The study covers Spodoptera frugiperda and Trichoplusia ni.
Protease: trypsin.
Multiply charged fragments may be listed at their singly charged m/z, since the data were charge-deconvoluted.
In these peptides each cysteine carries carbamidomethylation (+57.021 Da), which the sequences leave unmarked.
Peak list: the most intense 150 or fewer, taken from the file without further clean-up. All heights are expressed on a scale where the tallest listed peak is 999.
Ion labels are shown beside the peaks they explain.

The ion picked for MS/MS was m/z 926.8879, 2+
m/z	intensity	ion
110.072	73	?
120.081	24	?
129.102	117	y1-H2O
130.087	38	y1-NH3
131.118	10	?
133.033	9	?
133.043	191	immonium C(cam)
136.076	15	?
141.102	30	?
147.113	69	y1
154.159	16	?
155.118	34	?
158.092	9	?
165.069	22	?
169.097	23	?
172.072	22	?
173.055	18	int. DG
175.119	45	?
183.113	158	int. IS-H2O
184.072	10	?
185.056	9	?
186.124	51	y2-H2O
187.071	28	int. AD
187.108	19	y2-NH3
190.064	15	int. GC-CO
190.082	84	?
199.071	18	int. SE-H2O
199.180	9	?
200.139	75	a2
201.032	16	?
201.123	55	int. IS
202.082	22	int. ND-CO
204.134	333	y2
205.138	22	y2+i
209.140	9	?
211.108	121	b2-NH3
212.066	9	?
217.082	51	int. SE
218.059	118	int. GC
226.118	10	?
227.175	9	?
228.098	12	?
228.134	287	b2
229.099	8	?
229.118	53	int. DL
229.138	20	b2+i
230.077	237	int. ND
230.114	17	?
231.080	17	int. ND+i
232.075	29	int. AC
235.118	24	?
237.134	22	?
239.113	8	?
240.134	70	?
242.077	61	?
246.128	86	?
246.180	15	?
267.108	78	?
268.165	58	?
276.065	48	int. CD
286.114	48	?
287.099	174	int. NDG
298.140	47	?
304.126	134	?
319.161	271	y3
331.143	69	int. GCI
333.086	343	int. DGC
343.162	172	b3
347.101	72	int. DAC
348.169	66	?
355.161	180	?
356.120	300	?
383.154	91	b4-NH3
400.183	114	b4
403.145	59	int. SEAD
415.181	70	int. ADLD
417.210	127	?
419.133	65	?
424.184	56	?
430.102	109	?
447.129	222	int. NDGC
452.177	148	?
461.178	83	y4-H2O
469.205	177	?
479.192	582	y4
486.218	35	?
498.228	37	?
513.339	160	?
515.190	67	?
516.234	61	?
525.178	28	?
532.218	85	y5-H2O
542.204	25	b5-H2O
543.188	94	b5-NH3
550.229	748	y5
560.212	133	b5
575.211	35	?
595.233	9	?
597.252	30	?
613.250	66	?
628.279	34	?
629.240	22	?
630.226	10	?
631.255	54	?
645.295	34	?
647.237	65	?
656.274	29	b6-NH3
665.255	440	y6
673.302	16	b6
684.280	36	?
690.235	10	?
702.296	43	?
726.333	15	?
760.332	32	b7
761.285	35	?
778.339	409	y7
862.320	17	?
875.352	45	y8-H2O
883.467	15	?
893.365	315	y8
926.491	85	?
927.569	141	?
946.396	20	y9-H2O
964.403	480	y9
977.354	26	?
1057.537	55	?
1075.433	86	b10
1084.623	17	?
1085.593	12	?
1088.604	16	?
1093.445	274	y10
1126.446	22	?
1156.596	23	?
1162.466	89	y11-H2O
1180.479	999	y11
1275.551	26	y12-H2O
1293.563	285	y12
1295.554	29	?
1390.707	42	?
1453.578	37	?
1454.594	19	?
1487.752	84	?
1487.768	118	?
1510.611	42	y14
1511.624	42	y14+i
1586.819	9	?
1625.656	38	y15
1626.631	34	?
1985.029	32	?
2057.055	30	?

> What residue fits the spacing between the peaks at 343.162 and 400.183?
Taking the difference yields 57.021, in agreement with glycine (G), residue mass 57.021.

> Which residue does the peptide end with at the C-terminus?
K, lysine.

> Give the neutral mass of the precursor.
That works out to 1851.761 Da: (m/z − 1.00728) × 2.

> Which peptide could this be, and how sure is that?
- INDGCISEADLDACDGK: 99%

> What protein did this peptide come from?
Uncharacterized protein LOC118280756 (LOC118280756, A0A9R0DJK2, Spodoptera frugiperda), residues 395 to 411.

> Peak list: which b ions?
b2, b3, b4, b5, b6, b7 and b10.

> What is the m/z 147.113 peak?
m/z 147.113 = y1; the last residue (K), charge 1+.